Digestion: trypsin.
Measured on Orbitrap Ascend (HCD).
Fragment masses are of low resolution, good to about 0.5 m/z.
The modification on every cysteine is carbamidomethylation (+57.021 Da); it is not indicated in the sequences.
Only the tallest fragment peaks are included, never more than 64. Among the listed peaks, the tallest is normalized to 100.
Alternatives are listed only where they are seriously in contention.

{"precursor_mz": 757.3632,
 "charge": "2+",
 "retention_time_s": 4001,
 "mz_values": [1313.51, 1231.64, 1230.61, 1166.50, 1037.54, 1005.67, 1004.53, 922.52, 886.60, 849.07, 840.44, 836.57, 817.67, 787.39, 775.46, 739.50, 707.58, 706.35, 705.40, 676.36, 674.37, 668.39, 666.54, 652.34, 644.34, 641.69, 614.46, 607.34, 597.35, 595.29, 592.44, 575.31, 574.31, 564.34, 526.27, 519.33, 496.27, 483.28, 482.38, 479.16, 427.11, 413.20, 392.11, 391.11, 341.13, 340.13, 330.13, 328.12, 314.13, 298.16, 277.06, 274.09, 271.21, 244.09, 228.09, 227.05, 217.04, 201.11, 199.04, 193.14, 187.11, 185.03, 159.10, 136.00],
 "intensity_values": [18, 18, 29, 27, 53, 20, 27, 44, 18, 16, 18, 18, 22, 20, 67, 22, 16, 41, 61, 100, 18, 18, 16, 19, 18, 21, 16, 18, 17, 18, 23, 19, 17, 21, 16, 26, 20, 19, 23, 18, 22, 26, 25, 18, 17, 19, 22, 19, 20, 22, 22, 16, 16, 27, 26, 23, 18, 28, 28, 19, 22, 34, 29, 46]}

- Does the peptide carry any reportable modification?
  Yes. Reportable: a heavy SILAC label on R13.

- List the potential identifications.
  #1 LSFEDFVTMTASR[+10.0083] [0.99]

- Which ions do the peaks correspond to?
  676.36: y6
775.46: y7
1037.54: y9
922.52: y8
185.03: y1
201.11: b2
1166.50: y10
519.33: y9 2+
592.44: b5
739.50: b6
330.13: b3-H2O
564.34: a5
575.31: y5
1313.51: y11
574.31: b5-H2O

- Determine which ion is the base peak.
  m/z 676.36 represents y6, namely the last 6 residues (TMTASR), charge 1+.

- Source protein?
  Peflin (PEF1, Q9UBV8), residues 270 to 282.

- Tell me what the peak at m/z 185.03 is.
  m/z 185.03 = y1; the last residue (R), charge 1+.